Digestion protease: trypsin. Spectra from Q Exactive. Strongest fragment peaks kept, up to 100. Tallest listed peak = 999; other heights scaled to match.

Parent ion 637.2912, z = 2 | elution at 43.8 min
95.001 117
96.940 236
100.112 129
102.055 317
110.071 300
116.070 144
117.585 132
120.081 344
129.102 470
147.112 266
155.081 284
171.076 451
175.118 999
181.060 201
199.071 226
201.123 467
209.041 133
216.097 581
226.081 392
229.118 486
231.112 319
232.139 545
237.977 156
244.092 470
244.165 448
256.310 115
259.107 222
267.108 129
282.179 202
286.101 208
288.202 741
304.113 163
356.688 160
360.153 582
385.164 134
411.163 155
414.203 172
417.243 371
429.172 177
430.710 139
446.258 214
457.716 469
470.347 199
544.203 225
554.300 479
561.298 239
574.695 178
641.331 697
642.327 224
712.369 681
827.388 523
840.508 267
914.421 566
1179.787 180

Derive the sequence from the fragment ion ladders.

The neutral mass calculated from the precursor m/z 637.2912 and charge 2+ is 1272.568 Da.

y series from the C-terminal end, starting value H2O + H+ (19.018):
y1 175.118: +156.100 = R
y2 288.202: +113.084 = L/I
y3 417.243: +129.041 = E
y4 554.300: +137.057 = H
y5 641.331: +87.031 = S
y6 712.369: +71.038 = A
y7 827.388: +115.019 = D
y8 914.421: +87.033 = S
Step from the last y ion to MH+: 359.15 = an unresolved gap

b series (read from the N-terminus; start 1.007, a proton):
b2 259.107: +258.100 = a mass that would fit E + E
b3 360.153: +101.046 = T

That gives (258.100 Da)TSDASHELR; these steps do not settle the rest. Mass does not tell L from I, so L stands for either.

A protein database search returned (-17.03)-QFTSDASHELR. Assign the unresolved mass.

Gap 258.100 -> (-17.03)-QF (258.100)
Its calculated mass is 1272.573 Da, and the precursor gives 1272.568.

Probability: 99%
Peak labels: 102.055: imm E, 110.071: imm H, 120.081: imm F, 175.118: y1, 231.112: a2, 259.107: b2, 267.108: int(HE), 286.101: int(TSD-H2O), 288.202: y2, 304.113: int(TSD), 356.688: y6 2+, 360.153: b3, 414.203: y7 2+, 417.243: y3, 429.172: b8 2+, 457.716: y8 2+, 544.203: b5-H2O, 554.300: y4, 641.331: y5, 712.369: y6, 827.388: y7, 914.421: y8